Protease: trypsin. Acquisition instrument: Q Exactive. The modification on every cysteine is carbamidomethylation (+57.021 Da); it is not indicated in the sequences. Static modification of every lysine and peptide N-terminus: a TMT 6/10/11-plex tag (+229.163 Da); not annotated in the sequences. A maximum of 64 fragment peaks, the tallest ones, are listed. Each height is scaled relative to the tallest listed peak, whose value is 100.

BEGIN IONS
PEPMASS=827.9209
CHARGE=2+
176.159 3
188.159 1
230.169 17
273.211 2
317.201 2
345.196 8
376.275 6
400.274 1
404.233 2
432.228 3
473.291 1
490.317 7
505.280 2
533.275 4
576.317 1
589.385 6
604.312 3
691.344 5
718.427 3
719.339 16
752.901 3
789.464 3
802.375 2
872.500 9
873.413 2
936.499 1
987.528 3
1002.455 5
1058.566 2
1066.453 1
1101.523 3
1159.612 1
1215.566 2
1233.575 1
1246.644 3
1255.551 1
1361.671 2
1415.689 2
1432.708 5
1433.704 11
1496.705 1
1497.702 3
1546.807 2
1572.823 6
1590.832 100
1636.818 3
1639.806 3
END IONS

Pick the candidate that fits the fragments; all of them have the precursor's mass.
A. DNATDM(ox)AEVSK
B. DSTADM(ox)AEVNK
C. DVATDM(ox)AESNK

B fits best. b and y ions with a match: 2 for A, 12 for B and 3 for C.

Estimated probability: 99%
Peak identities:
376.275  y(1)
490.317  y(2)
589.385  y(3)
718.427  y(4)
789.464  y(5)
936.499  y(6)
345.196  b(1)
432.228  b(2)
533.275  b(3)
604.312  b(4)
719.339  b(5)
1066.453  b(8)
473.291  y(2)-NH3
872.500  y(6)-CH4SO
987.528  y(7)-CH4SO
1058.566  y(8)-CH4SO
1159.612  y(9)-CH4SO
1246.644  y(10)-CH4SO
802.375  b(6)-CH4SO
873.413  b(7)-CH4SO
1002.455  b(8)-CH4SO
1101.523  b(9)-CH4SO
1215.566  b(10)-CH4SO
317.201  a(1)
404.233  a(2)
505.280  a(3)
576.317  a(4)
691.344  a(5)
230.169  cleaved tag